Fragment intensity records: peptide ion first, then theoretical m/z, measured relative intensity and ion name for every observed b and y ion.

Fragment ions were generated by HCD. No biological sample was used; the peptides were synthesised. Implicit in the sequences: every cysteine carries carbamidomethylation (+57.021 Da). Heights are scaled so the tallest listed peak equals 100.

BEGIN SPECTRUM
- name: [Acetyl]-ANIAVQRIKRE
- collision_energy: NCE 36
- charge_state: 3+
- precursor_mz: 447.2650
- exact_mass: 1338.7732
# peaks
    228.098|17 [b2]
    304.162|3 [y2]
    341.182|3 [b3]
    351.224|2 [y5++]
    398.227|4 [b7++]
    415.254|7 [y6++]
    432.257|3 [y3]
    464.788|36 [y7++]
    500.307|100 [y8++]
    545.341|4 [y4]
    556.849|30 [y9++]
    613.870|36 [y10++]
    795.447|2 [b7]
END SPECTRUM

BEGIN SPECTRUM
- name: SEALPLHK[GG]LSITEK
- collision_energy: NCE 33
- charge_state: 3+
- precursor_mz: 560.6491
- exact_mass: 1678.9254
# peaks
    147.113|6 [y1]
    217.082|44 [b2]
    276.155|4 [y2]
    288.119|27 [b3]
    377.203|9 [y3]
    401.203|2 [b4]
    490.287|2 [y4]
    535.304|25 [y8++]
    577.319|7 [y5]
    591.846|6 [y9++]
    640.372|100 [y10++]
    690.403|7 [y6]
    696.914|17 [y11++]
    732.433|34 [y12++]
    796.954|3 [y13++]
    932.541|10 [y7]
    1069.600|9 [y8]
    1182.684|3 [y9]
    1279.737|5 [y10]
END SPECTRUM

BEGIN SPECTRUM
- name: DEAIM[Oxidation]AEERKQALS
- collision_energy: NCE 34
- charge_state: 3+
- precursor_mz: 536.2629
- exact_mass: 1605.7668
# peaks
    106.050|9 [y1]
    219.134|6 [y2]
    245.077|100 [b2]
    316.114|29 [b3]
    416.238|3 [y7++]
    418.230|1 [y4]
    429.198|2 [b4]
    516.278|17 [y9++]
    589.795|59 [y10++]
    646.337|36 [y11++]
    681.856|58 [y12++]
    702.426|4 [y6]
    746.377|1 [y13++]
    751.369|2 [b13++]
    831.468|4 [y7]
    960.511|4 [y8]
    1031.548|9 [y9]
    1178.583|3 [y10]
END SPECTRUM

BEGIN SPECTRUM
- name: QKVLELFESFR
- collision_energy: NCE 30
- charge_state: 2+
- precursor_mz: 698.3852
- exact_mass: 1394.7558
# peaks
    175.119|9 [y1]
    257.161|10 [b2]
    322.187|4 [y2]
    356.229|37 [b3]
    409.219|15 [y3]
    469.313|3 [b4]
    538.262|17 [y4]
    634.356|11 [y10++]
    685.330|42 [y5]
    711.440|1 [b6]
    798.414|56 [y6]
    927.457|66 [y7]
    1040.541|100 [y8]
    1139.609|94 [y9]
    1267.704|1 [y10]
END SPECTRUM

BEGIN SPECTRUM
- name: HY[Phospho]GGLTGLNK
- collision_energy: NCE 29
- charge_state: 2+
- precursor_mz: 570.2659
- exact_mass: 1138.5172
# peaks
    147.113|66 [y1]
    261.156|75 [y2]
    381.096|79 [b2]
    431.261|20 [y4]
    438.117|8 [b3]
    532.309|17 [y5]
    608.223|26 [b5]
    709.271|12 [b6]
    759.436|66 [y8]
    766.292|58 [b7]
    879.376|90 [b8]
    993.419|57 [b9]
    1002.466|100 [y9]
END SPECTRUM

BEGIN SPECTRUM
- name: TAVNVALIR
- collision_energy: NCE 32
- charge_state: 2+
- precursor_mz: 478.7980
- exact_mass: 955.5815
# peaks
    173.092|69 [b2]
    175.119|12 [y1]
    272.160|8 [b3]
    288.203|6 [y2]
    386.203|6 [b4]
    401.287|16 [y3]
    472.324|61 [y4]
    485.272|2 [b5]
    571.393|37 [y5]
    685.436|100 [y6]
    784.504|62 [y7]
    855.541|6 [y8]
END SPECTRUM

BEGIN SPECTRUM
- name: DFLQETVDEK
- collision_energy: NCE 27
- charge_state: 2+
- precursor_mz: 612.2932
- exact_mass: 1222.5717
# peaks
    147.113|5 [y1]
    263.103|100 [b2]
    276.155|18 [y2]
    376.187|24 [b3]
    391.182|20 [y3]
    424.703|5 [y7++]
    481.245|29 [y8++]
    490.251|10 [y4]
    504.245|4 [b4]
    554.780|2 [y9++]
    591.298|26 [y5]
    633.288|4 [b5]
    720.341|55 [y6]
    848.400|59 [y7]
    961.484|40 [y8]
END SPECTRUM

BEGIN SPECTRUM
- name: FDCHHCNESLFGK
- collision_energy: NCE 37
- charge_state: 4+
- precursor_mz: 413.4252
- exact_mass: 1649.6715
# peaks
    147.113|40 [y1]
    176.105|6 [y3++]
    204.134|100 [y2]
    263.103|9 [b2]
    349.129|4 [b5++]
    351.203|65 [y3]
    423.133|5 [b3]
    429.145|7 [b6++]
    464.287|13 [y4]
    486.166|29 [b7++]
    550.687|9 [b8++]
    551.319|3 [y5]
    560.192|6 [b4]
    594.203|4 [b9++]
    697.251|11 [b5]
    857.282|4 [b6]
    971.325|3 [b7]
END SPECTRUM

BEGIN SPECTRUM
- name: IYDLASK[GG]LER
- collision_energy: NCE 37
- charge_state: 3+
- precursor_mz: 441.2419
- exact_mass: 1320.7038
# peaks
    175.119|57 [y1]
    277.155|8 [b2]
    304.162|35 [y2]
    373.711|6 [y5++]
    392.182|42 [b3]
    409.230|4 [y6++]
    417.246|75 [y3]
    465.772|2 [y7++]
    576.303|2 [b5]
    659.383|26 [y4]
    746.416|91 [y5]
    817.453|100 [y6]
    930.537|27 [y7]
    1045.564|20 [y8]
END SPECTRUM

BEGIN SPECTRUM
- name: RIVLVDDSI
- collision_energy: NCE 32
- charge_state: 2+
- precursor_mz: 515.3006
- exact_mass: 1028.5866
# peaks
    132.102|36 [y1]
    219.134|28 [y2]
    270.192|2 [b2]
    291.210|2 [b5++]
    334.161|1 [y3]
    369.261|13 [b3]
    482.345|44 [b4]
    581.413|46 [b5]
    696.440|42 [b6]
    811.467|100 [b7]
    898.499|46 [b8]
END SPECTRUM

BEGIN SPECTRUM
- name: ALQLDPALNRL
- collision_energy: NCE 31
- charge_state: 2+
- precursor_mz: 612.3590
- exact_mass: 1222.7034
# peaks
    132.102|1 [y1]
    185.128|15 [b2]
    288.203|2 [y2]
    313.187|30 [b3]
    342.214|9 [y6++]
    399.727|2 [y7++]
    402.246|6 [y3]
    426.271|4 [b4]
    515.330|5 [y4]
    520.298|1 [y9++]
    541.298|4 [b5]
    586.367|4 [y5]
    683.420|100 [y6]
    798.447|29 [y7]
    911.531|23 [y8]
    1039.589|9 [y9]
END SPECTRUM

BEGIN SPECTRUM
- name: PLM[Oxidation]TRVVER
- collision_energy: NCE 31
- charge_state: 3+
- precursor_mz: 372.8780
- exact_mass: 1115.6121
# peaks
    175.119|62 [y1]
    211.144|10 [b2]
    304.162|10 [y2]
    329.703|14 [y5++]
    380.227|33 [y6++]
    403.230|19 [y3]
    453.745|57 [y7++]
    502.298|29 [y4]
    510.287|100 [y8++]
END SPECTRUM

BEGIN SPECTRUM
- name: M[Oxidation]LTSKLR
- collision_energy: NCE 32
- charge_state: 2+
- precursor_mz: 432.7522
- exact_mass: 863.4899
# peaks
    175.119|20 [y1]
    261.127|15 [b2]
    288.203|10 [y2]
    302.692|10 [y5++]
    359.235|3 [y6++]
    362.174|3 [b3]
    416.298|10 [y3]
    503.330|36 [y4]
    604.378|100 [y5]
    717.462|18 [y6]
END SPECTRUM